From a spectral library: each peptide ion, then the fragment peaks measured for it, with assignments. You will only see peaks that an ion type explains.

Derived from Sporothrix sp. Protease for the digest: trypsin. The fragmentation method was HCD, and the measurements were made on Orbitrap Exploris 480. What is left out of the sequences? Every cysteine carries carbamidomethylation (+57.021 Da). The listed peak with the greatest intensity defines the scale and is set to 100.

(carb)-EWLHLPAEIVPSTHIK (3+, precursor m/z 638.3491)
(129.102,15) = y(1)-H2O;(130.086,5) = y(1)-NH3
(145.061,5) = a(1);(147.113,11) = y(1)
(157.097,4) = int PS-CO;(159.092,10) = imm W
(169.098,3) = int PA;(169.134,4) = int VP-CO
(173.056,9) = b(1);(183.149,7) = int LP-CO
(185.093,4) = int PS;(185.165,6) = int IV-CO
(197.129,5) = int VP;(211.144,5) = int LP
(213.161,4) = int IV;(215.139,14) = int EI-CO
(223.156,5) = int LH-CO;(243.135,4) = int EI
(251.150,12) = int LH;(260.195,4) = y(2)
(298.140,6) = int PAE;(341.698,28) = y(6)++
(391.234,3) = y(7)++;(411.226,3) = int LPAE
(423.198,24) = int PSTH;(498.304,5) = y(4)
(536.283,18) = int PSTHI;(550.314,3) = int WLHL
(581.287,3) = a(4);(585.339,9) = y(5)
(609.277,31) = b(4);(664.382,5) = y(6)-H2O
(682.388,100) = y(6);(722.362,55) = b(5)
(781.460,12) = y(7);(890.453,11) = b(7)
(894.535,3) = y(8);(991.499,3) = a(8)
(1019.495,45) = b(8);(1132.578,14) = b(9)
How sure: probable

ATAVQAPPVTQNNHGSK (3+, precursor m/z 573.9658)
(129.102,56) = y(1)-H2O;(130.086,11) = y(1)-NH3
(145.097,22) = a(2);(147.113,17) = y(1)
(155.081,49) = b(2)-H2O;(173.092,19) = b(2)
(226.119,57) = b(3)-H2O;(234.146,6) = y(2)
(244.131,21) = b(3);(291.167,6) = y(3)
(299.172,15) = int AVQ;(541.276,27) = y(10)++
(542.292,8) = b(6);(580.792,10) = y(11)-H2O++
(581.291,11) = y(11)-NH3++;(589.800,100) = y(11)++
(625.320,6) = y(12)++;(680.840,9) = y(13)-NH3++
(818.456,9) = b(9)-NH3;(885.414,24) = y(8)
(984.495,7) = y(9);(1081.544,29) = y(10)
(1178.603,22) = b(12)
How sure: confident

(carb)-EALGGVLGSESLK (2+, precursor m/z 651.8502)
(129.102,57) = y(1)-H2O;(130.086,19) = y(1)-NH3
(145.061,12) = a(1);(147.113,39) = y(1)
(173.056,79) = b(1);(214.118,17) = int GGV
(228.135,13) = int LGG;(240.133,7) = int LGS-H2O
(242.150,9) = int ALG;(244.094,100) = b(2)
(258.144,6) = int LGS;(260.198,7) = y(2)
(329.183,12) = a(3);(347.229,12) = y(3)
(357.176,20) = b(3);(414.200,11) = b(4)
(471.215,15) = b(5);(476.271,6) = y(4)
(563.304,9) = y(5);(620.326,46) = y(6)
(832.476,11) = y(8);(889.501,24) = y(9)
(946.522,84) = y(10);(1059.599,7) = y(11)
(1130.638,9) = y(12)
How sure: probable